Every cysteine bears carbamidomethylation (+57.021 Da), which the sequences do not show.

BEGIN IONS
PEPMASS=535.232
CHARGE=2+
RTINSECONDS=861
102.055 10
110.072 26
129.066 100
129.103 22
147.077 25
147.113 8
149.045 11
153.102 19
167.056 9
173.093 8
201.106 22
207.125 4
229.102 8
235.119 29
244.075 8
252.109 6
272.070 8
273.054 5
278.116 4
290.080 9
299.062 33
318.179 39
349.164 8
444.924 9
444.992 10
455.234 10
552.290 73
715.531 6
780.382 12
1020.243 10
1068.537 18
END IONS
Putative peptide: ECPMPHNGK [99%]
Monoisotopic mass: 1068.4481 Da; Intensity explained: 40%; Observed mass: 1068.449 Da
Identified fragments: 102.055 = a1; 110.072 = immonium H; 129.103 = y1-H2O; 147.113 = y1; 272.070 = b2-H2O; 290.080 = b2; 318.179 = y3; 349.164 = internal PHN; 455.234 = y4; 552.290 = y5; 780.382 = y7

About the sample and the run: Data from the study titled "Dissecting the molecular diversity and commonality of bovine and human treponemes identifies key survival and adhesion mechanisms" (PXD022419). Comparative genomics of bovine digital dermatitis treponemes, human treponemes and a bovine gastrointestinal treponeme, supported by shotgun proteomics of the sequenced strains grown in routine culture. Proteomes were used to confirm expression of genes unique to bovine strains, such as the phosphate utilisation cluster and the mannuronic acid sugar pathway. The sample: material: cell pellet. The proteins underwent trypsin digestion. Instrument for these spectra: Q Exactive.